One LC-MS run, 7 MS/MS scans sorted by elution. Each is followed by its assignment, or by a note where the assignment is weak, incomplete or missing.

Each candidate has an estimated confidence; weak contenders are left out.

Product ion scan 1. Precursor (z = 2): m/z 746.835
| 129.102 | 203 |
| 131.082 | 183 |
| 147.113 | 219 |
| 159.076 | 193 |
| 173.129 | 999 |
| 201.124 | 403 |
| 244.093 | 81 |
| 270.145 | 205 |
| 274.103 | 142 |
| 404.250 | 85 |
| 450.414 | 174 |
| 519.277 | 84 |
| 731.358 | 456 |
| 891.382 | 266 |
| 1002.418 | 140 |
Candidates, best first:
* SLSADQC[+57.0215]PDDASVK, probability 90%
PTMs: carbamidomethylation on C7; Elemental formula: C59H97N17O26S; Backbone bonds with an ion: 6 of 13; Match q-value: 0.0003; Measured neutral mass: 1491.655 Da
Fragment ions:
| 129.102 | 203 | y1-H2O+
| 131.082 | 183 | SA-CO internal
| 147.113 | 219 | y1+
| 159.076 | 193 | SA internal
| 173.129 | 999 | a2+
| 201.124 | 403 | b2+
| 244.093 | 81 | DQ internal
| 270.145 | 205 | b3-H2O+
| 274.103 | 142 | SAD internal
| 404.250 | 85 | y4+
| 450.414 | 174 | ?
| 519.277 | 84 | y5+
| 731.358 | 456 | y7+
| 891.382 | 266 | y8+
| 1002.418 | 140 | y9-NH3+

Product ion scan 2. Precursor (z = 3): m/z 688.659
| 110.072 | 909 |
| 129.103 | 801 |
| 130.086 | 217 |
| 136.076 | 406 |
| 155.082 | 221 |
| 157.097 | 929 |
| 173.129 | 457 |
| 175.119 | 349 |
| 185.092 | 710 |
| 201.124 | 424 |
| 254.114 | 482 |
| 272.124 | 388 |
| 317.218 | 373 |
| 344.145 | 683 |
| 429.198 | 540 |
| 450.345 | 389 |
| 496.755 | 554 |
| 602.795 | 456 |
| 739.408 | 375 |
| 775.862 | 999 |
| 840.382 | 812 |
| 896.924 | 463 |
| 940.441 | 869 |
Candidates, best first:
* SPSLESC[+57.0215]VPDRGQQYQGR, probability 90%
PTMs: carbamidomethylation on C7; Elemental formula: C84H134N28O31S; Backbone bonds with an ion: 7 of 17; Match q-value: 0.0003; Measured neutral mass: 2062.955 Da
Fragment ions:
| 110.072 | 909 | ?
| 129.103 | 801 | ?
| 130.086 | 217 | ?
| 136.076 | 406 | imm Y
| 155.082 | 221 | ?
| 157.097 | 929 | a2+
| 173.129 | 457 | SL-CO internal
| 175.119 | 349 | y1+
| 185.092 | 710 | b2+
| 201.124 | 424 | SL internal
| 254.114 | 482 | b3-H2O+
| 272.124 | 388 | b3+
| 317.218 | 373 | ?
| 344.145 | 683 | ?
| 429.198 | 540 | ?
| 450.345 | 389 | ?
| 496.755 | 554 | y8++
| 602.795 | 456 | y10++
| 739.408 | 375 | ?
| 775.862 | 999 | y13++
| 840.382 | 812 | y14++
| 896.924 | 463 | y15++
| 940.441 | 869 | y16++

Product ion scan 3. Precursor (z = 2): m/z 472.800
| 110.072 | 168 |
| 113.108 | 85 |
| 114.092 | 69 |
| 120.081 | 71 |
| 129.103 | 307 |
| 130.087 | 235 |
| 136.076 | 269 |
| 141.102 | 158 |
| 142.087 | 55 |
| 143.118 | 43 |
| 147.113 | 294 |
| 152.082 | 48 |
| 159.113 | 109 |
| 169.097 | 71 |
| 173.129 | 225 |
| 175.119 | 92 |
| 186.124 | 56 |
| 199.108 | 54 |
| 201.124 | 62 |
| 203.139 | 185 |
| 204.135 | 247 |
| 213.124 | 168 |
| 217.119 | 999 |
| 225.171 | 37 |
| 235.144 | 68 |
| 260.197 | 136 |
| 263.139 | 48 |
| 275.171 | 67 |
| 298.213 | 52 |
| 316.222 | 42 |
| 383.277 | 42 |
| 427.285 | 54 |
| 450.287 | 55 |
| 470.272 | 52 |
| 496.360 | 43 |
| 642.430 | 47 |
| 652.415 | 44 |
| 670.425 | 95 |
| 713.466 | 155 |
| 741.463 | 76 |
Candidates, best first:
* RLLLSSGAK, probability 80%
* RLLLSSAGK, probability 15%
These differ by one swap of neighbours.
Measured neutral mass: 943.585 Da
Fragment ions, taking the likeliest candidate:
| 110.072 | 168 | ?
| 113.108 | 85 | ?
| 114.092 | 69 | ?
| 120.081 | 71 | ?
| 129.103 | 307 | y1-H2O+
| 130.087 | 235 | y1-NH3+
| 136.076 | 269 | ?
| 141.102 | 158 | ?
| 142.087 | 55 | ?
| 143.118 | 43 | ?
| 147.113 | 294 | y1+
| 152.082 | 48 | ?
| 159.113 | 109 | ?
| 169.097 | 71 | ?
| 173.129 | 225 | ?
| 175.119 | 92 | ?
| 186.124 | 56 | ?
| 199.108 | 54 | ?
| 201.124 | 62 | y2-NH3+
| 203.139 | 185 | ?
| 204.135 | 247 | ?
| 213.124 | 168 | ?
| 217.119 | 999 | ?
| 225.171 | 37 | ?
| 235.144 | 68 | ?
| 260.197 | 136 | ?
| 263.139 | 48 | ?
| 275.171 | 67 | y3+
| 298.213 | 52 | ?
| 316.222 | 42 | ?
| 383.277 | 42 | b3+
| 427.285 | 54 | ?
| 450.287 | 55 | ?
| 470.272 | 52 | ?
| 496.360 | 43 | b4+
| 642.430 | 47 | a6+
| 652.415 | 44 | b6-H2O+
| 670.425 | 95 | b6+
| 713.466 | 155 | ?
| 741.463 | 76 | ?

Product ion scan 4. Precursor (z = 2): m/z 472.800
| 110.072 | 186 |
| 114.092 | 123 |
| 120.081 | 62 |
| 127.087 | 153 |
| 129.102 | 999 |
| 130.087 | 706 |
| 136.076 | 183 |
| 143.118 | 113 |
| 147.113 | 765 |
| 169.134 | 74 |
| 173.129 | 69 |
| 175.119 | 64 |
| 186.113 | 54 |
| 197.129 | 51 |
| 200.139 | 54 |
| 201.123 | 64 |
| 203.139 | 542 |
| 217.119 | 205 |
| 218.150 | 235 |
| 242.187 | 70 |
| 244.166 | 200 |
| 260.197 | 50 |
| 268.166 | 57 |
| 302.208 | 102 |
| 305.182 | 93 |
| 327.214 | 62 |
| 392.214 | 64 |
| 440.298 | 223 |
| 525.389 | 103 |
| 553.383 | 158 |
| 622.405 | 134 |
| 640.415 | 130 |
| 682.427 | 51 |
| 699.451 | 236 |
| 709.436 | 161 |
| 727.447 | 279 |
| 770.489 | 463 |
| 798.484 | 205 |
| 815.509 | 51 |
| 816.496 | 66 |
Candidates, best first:
* KIK[+57.0215]VNGTK, probability 40%
* KLKSNNLK, probability 15%
More than one sequence is compatible with the scan.
Measured neutral mass: 943.585 Da
Fragment ions, taking the likeliest candidate:
| 110.072 | 186 | ?
| 114.092 | 123 | ?
| 120.081 | 62 | ?
| 127.087 | 153 | ?
| 129.102 | 999 | y1-H2O+
| 130.087 | 706 | y1-NH3+
| 136.076 | 183 | ?
| 143.118 | 113 | ?
| 147.113 | 765 | y1+
| 169.134 | 74 | ?
| 173.129 | 69 | ?
| 175.119 | 64 | ?
| 186.113 | 54 | ?
| 197.129 | 51 | ?
| 200.139 | 54 | ?
| 201.123 | 64 | ?
| 203.139 | 542 | ?
| 217.119 | 205 | ?
| 218.150 | 235 | ?
| 242.187 | 70 | b2+
| 244.166 | 200 | ?
| 260.197 | 50 | ?
| 268.166 | 57 | ?
| 302.208 | 102 | ?
| 305.182 | 93 | y3+
| 327.214 | 62 | ?
| 392.214 | 64 | ?
| 440.298 | 223 | ?
| 525.389 | 103 | ?
| 553.383 | 158 | ?
| 622.405 | 134 | b5-H2O+
| 640.415 | 130 | b5+
| 682.427 | 51 | ?
| 699.451 | 236 | ?
| 709.436 | 161 | ?
| 727.447 | 279 | ?
| 770.489 | 463 | a7+
| 798.484 | 205 | b7+
| 815.509 | 51 | ?
| 816.496 | 66 | y7+

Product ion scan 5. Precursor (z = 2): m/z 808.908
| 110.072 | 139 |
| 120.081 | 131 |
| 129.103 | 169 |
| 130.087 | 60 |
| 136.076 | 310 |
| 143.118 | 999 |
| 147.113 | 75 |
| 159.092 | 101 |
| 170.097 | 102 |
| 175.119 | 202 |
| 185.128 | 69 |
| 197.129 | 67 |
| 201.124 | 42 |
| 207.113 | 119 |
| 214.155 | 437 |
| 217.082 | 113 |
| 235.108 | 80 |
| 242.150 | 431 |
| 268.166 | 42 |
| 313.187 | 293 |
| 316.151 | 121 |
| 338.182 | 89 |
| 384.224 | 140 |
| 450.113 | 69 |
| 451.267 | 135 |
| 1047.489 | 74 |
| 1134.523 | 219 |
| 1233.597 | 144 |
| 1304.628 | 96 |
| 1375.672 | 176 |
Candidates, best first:
* [+57.0215]-LAAAVSNFGYDLYR, probability 65%
Measured neutral mass: 1615.801 Da
Fragment ions:
| 110.072 | 139 | ?
| 120.081 | 131 | imm F
| 129.103 | 169 | ?
| 130.087 | 60 | ?
| 136.076 | 310 | imm Y
| 143.118 | 999 | a1+
| 147.113 | 75 | ?
| 159.092 | 101 | ?
| 170.097 | 102 | ?
| 175.119 | 202 | y1+
| 185.128 | 69 | ?
| 197.129 | 67 | ?
| 201.124 | 42 | ?
| 207.113 | 119 | ?
| 214.155 | 437 | a2+
| 217.082 | 113 | ?
| 235.108 | 80 | ?
| 242.150 | 431 | b2+
| 268.166 | 42 | ?
| 313.187 | 293 | b3+
| 316.151 | 121 | ?
| 338.182 | 89 | y2+
| 384.224 | 140 | b4+
| 450.113 | 69 | ?
| 451.267 | 135 | y3+
| 1047.489 | 74 | y8+
| 1134.523 | 219 | y9+
| 1233.597 | 144 | y10+
| 1304.628 | 96 | y11+
| 1375.672 | 176 | y12+

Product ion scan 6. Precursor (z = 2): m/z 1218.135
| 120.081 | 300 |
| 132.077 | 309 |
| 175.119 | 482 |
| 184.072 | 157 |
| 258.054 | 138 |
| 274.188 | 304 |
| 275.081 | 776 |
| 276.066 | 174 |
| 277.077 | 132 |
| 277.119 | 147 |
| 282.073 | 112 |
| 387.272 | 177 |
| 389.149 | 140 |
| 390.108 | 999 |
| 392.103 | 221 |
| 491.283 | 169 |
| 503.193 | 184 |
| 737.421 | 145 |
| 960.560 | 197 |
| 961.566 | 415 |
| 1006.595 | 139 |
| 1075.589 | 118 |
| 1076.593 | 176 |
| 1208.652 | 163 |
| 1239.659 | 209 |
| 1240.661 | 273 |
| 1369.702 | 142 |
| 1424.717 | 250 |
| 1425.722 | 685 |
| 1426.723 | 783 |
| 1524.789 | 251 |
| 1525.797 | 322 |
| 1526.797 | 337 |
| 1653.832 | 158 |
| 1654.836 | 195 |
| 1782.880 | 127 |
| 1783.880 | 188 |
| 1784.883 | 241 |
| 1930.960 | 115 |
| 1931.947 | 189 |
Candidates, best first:
* GIEAGSEDLEILSN[+0.9840]GLVFVSSGLK, probability 60%
Measured neutral mass: 2434.255 Da
Fragment ions:
| 120.081 | 300 | imm F
| 132.077 | 309 | ?
| 175.119 | 482 | ?
| 184.072 | 157 | ?
| 258.054 | 138 | ?
| 274.188 | 304 | ?
| 275.081 | 776 | ?
| 276.066 | 174 | ?
| 277.077 | 132 | ?
| 277.119 | 147 | ?
| 282.073 | 112 | ?
| 387.272 | 177 | ?
| 389.149 | 140 | ?
| 390.108 | 999 | ?
| 392.103 | 221 | ?
| 491.283 | 169 | y5+
| 503.193 | 184 | ?
| 737.421 | 145 | y7+
| 960.560 | 197 | ?
| 961.566 | 415 | ?
| 1006.595 | 139 | y10+
| 1075.589 | 118 | ?
| 1076.593 | 176 | ?
| 1208.652 | 163 | y12+
| 1239.659 | 209 | ?
| 1240.661 | 273 | ?
| 1369.702 | 142 | ?
| 1424.717 | 250 | ?
| 1425.722 | 685 | ?
| 1426.723 | 783 | ?
| 1524.789 | 251 | ?
| 1525.797 | 322 | ?
| 1526.797 | 337 | ?
| 1653.832 | 158 | ?
| 1654.836 | 195 | ?
| 1782.880 | 127 | ?
| 1783.880 | 188 | ?
| 1784.883 | 241 | ?
| 1930.960 | 115 | ?
| 1931.947 | 189 | ?

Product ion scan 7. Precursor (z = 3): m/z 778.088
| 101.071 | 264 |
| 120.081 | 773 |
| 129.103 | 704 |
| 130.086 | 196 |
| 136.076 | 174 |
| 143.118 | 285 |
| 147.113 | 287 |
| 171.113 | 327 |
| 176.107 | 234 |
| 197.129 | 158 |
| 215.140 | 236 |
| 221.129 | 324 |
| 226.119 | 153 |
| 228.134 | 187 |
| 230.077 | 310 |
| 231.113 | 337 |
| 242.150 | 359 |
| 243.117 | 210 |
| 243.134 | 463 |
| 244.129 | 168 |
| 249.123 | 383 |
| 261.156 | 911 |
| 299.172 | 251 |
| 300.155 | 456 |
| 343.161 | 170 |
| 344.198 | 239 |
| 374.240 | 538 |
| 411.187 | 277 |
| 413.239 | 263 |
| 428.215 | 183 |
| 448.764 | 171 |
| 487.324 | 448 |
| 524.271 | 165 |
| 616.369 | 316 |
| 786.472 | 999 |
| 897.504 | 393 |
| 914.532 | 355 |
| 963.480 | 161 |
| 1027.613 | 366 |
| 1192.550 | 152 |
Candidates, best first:
* FTLEGSTNLN[+0.9840]GGLLQGIEILNK, probability 90%
PTMs: deamidation on N10; Elemental formula: C103H170N26O35; Backbone bonds with an ion: 11 of 21; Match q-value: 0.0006; Measured neutral mass: 2331.242 Da
Fragment ions:
| 101.071 | 264 | imm Q
| 120.081 | 773 | imm F
| 129.103 | 704 | y1-H2O+
| 130.086 | 196 | y1-NH3+
| 136.076 | 174 | ?
| 143.118 | 285 | GL-CO internal
| 147.113 | 287 | y1+
| 171.113 | 327 | GL internal
| 176.107 | 234 | ?
| 197.129 | 158 | TL-H2O internal
| 215.140 | 236 | TL internal
| 221.129 | 324 | a2+
| 226.119 | 153 | ?
| 228.134 | 187 | NL internal
| 230.077 | 310 | N[+0.9840]GG internal
| 231.113 | 337 | b2-H2O+
| 242.150 | 359 | LQ internal
| 243.117 | 210 | ?
| 243.134 | 463 | LE internal
| 244.129 | 168 | y2-NH3+
| 249.123 | 383 | b2+
| 261.156 | 911 | y2+
| 299.172 | 251 | LQG internal
| 300.155 | 456 | LEG internal
| 343.161 | 170 | NLN[+0.9840] internal
| 344.198 | 239 | b3-H2O+
| 374.240 | 538 | y3+
| 411.187 | 277 | ?
| 413.239 | 263 | GIEI internal
| 428.215 | 183 | QGIE internal
| 448.764 | 171 | y8-H2O++
| 487.324 | 448 | y4+
| 524.271 | 165 | ?
| 616.369 | 316 | y5+
| 786.472 | 999 | y7+
| 897.504 | 393 | y8-NH3+
| 914.532 | 355 | y8+
| 963.480 | 161 | b9+
| 1027.613 | 366 | y9+
| 1192.550 | 152 | b12+

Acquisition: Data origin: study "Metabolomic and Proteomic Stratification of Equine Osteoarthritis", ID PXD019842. The sample was sourced from Equus caballus. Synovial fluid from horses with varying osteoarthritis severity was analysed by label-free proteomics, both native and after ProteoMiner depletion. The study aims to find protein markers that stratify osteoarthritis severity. The sample: material: synovial fluid; extract: ProteoMiner depleted. For digestion, trypsin was used. These spectra were measured on Q Exactive.